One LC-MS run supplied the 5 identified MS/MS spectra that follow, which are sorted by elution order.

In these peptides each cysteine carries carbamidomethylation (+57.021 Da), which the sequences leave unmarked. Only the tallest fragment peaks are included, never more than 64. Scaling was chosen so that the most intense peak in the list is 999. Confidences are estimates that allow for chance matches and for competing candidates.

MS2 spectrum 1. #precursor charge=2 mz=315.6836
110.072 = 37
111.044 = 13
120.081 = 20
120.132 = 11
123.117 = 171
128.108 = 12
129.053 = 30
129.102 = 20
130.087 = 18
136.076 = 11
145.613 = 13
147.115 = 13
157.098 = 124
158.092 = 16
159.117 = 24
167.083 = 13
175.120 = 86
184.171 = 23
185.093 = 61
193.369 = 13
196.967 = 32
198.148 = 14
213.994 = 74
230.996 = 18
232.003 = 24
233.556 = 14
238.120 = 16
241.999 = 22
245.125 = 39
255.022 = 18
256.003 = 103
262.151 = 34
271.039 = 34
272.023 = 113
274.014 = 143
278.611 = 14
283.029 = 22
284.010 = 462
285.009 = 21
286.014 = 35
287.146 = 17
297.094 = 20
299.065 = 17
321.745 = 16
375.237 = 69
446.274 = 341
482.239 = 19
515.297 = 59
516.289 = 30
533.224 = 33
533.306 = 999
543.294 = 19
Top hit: PSALSR
Certainty: 85%
Other candidates: PSAISR [10%]
Peak labels, assuming the first: a2 157.098; y1-NH3 158.092; b2-H2O 167.083; y1 175.120; b2 185.093; b3-H2O 238.120; y2-NH3 245.125; y2 262.151; y3 375.237; y4 446.274; y5-H2O 515.297; y5 533.306

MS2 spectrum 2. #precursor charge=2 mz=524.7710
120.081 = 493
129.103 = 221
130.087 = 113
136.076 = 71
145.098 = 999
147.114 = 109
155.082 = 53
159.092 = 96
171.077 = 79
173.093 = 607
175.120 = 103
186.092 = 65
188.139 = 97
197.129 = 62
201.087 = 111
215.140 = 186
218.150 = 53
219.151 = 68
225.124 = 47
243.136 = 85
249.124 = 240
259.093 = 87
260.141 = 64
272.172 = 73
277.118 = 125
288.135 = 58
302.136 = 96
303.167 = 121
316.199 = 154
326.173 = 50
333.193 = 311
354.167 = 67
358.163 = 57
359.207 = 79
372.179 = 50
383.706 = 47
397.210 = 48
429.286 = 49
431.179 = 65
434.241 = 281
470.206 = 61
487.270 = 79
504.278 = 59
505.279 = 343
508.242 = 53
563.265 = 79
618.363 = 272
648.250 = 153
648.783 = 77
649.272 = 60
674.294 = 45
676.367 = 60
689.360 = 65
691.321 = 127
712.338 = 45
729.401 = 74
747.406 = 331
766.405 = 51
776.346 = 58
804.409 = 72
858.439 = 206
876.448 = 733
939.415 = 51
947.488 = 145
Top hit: TAEEIATWK
Certainty: 99%
Peak labels: y1-H2O 129.103; y1-NH3 130.087; a2 145.098; y1 147.114; b2-H2O 155.082; Imm-W 159.092; b2 173.093; internal AE 201.087; internal EI-CO 215.140; internal EI-H2O 225.124; internal EI 243.136; internal EE 259.093; internal TW-CO 260.141; internal TW 288.135; b3 302.136; y2 333.193; internal EEI-H2O 354.167; internal EEI 372.179; b4 431.179; y3 434.241; y4-H2O 487.270; y4 505.279; y5 618.363; y6-H2O 729.401; y6 747.406; y7-H2O 858.439; y7 876.448; y8 947.488

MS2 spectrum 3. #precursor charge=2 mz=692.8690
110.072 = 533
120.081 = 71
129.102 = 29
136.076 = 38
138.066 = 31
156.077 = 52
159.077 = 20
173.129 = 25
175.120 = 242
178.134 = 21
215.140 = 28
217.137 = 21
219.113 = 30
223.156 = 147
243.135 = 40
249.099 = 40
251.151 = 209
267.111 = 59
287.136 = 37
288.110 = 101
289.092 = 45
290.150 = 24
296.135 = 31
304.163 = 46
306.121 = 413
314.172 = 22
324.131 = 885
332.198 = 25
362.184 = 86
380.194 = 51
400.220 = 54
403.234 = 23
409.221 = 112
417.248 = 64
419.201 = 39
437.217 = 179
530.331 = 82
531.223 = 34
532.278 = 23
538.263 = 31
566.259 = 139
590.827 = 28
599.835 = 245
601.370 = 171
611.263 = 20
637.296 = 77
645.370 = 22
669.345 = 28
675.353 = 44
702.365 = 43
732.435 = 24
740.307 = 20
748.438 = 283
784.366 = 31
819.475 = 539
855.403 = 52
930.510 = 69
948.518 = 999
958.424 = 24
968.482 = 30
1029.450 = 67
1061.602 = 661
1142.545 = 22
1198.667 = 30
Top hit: GEHLEAFALLER
Certainty: 99%
Peak labels: Imm-H 110.072; Imm-F 120.081; a2 159.077; y1 175.120; internal LE-CO 215.140; internal AF 219.113; internal HL-CO 223.156; internal LE 243.135; internal EH-H2O 249.099; internal HL 251.151; internal EH 267.111; y2-NH3 287.136; internal AFA 290.150; a3 296.135; y2 304.163; b3-H2O 306.121; internal LEA 314.172; b3 324.131; internal FAL 332.198; internal EHL-H2O 362.184; internal EHL 380.194; y3-NH3 400.220; internal AFAL 403.234; a4 409.221; y3 417.248; b4-H2O 419.201; b4 437.217; y4 530.331; a5 538.263; b5 566.259; y10-H2O^2 590.827; y10^2 599.835; y5 601.370; b6 637.296; y6 748.438; b7 784.366; y7 819.475; b8 855.403; y8-H2O 930.510; y8 948.518; b9 968.482; y9 1061.602; y10 1198.667

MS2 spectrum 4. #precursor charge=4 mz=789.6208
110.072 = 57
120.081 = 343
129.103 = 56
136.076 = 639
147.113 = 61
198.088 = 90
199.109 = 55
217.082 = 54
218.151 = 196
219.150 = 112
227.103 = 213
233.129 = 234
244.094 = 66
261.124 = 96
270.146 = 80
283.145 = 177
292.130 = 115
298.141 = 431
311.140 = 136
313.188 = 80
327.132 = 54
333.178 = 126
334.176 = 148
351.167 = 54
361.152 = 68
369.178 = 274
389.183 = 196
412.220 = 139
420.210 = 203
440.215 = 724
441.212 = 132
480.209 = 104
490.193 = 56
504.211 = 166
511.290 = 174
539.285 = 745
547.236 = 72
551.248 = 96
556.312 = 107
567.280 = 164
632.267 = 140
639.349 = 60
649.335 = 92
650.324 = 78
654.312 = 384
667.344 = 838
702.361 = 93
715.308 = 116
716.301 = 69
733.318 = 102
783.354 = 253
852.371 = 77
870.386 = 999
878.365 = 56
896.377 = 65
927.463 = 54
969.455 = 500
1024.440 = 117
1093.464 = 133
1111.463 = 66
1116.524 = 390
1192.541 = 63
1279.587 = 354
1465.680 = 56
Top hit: PEAAAVQPYQDQTYQSVYFVSESFSDAK
Certainty: 99%
Peak labels: Imm-F 120.081; y1-H2O 129.103; Imm-Y 136.076; y1 147.113; a2 199.109; internal SE 217.082; y2 218.151; b2 227.103; internal PY-CO 233.129; internal QD 244.094; internal PY 261.124; a3 270.146; internal YF-CO 283.145; internal YQ 292.130; b3 298.141; internal YF 311.140; internal AAAV 313.188; y3 333.178; internal FVS 334.176; b4-H2O 351.167; b4 369.178; internal QPY 389.183; a5 412.220; y4 420.210; b5 440.215; internal TYQS 480.209; internal PYQD 504.211; a6 511.290; b6 539.285; y5 567.280; internal PYQDQ 632.267; a7 639.349; b7-H2O 649.335; y6 654.312; b7 667.344; internal PYQDQT 733.318; y7 783.354; y8-H2O 852.371; y8 870.386; b9 927.463; y9 969.455; y10 1116.524; y11 1279.587; y13 1465.680

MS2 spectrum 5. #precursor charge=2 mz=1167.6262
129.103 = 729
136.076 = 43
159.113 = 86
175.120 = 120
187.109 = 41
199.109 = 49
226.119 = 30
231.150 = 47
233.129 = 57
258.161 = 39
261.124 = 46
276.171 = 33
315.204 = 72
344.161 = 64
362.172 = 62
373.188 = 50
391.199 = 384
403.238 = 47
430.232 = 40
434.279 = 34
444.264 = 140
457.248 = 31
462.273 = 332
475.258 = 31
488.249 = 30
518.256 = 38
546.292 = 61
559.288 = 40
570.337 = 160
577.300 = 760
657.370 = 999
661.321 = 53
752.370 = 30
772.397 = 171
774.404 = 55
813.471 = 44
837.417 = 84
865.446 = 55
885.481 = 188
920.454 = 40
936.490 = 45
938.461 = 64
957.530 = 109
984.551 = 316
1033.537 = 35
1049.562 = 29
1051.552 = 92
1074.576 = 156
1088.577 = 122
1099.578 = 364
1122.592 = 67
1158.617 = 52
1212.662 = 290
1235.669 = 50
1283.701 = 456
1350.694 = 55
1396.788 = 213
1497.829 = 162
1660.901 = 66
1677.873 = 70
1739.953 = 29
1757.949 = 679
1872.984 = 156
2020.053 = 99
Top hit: SVKFDPYTLAIDVLDSPQAVR
Certainty: 99%
Peak labels: Imm-Y 136.076; a2 159.113; y1 175.120; b2 187.109; internal PQ 226.119; internal PY-CO 233.129; internal PY 261.124; internal KF 276.171; b3 315.204; internal PYT-H2O 344.161; internal PYT 362.172; internal KFD 391.199; a4 434.279; b4-H2O 444.264; b4 462.273; internal PYTL 475.258; internal KFDP 488.249; internal PYTLA 546.292; b5-H2O 559.288; y5 570.337; b5 577.300; y6 657.370; y7 772.397; b7 837.417; y8 885.481; b8-H2O 920.454; b8 938.461; y9 984.551; b9-H2O 1033.537; b9 1051.552; y19^2 1074.576; y10 1099.578; b10 1122.592; parent-H2O^2 1158.617; y11 1212.662; b11 1235.669; y12 1283.701; b12 1350.694; y13 1396.788; y14 1497.829; y15 1660.901; b15 1677.873; y16-H2O 1739.953; y16 1757.949; y17 1872.984; y18 2020.053

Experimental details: This sample is of Homo sapiens origin. Peptides were fragmented with HCD.